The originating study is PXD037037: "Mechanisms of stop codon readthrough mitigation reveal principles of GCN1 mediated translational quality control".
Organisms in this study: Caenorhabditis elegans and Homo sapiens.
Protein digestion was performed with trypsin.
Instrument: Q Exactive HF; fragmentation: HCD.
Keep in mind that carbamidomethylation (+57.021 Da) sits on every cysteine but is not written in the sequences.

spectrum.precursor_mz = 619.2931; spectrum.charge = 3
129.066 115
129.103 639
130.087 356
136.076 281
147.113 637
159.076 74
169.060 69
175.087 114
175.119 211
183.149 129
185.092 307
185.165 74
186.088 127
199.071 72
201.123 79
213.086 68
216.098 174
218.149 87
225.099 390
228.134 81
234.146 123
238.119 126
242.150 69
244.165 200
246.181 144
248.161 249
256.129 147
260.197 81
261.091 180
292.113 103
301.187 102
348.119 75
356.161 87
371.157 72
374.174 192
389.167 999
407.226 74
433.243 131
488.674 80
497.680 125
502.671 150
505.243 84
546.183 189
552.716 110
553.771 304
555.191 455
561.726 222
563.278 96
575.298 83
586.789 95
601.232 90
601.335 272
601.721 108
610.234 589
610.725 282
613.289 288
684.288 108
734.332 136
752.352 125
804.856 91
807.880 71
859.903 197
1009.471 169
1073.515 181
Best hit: HSQTTEVPRCPEGQ(deam)TK
Reliability: low, 55%
Other possibilities: something unlisted - low, 45%
Measured neutral mass: 1854.857 Da
Ion assignments:
147.113  y1 +K
248.161  y2 +T
1073.515  y9
586.789  y10(2+) +V
752.352  y13(2+) +TTE
859.903  y15(2+) +SQ
225.099  b2 +HS
684.288  b6
804.856  b14(2+)
129.103  y1-H2O
130.087  y1-NH3
807.880  y14-NH3(2+)
613.289  parent-H2O(3+)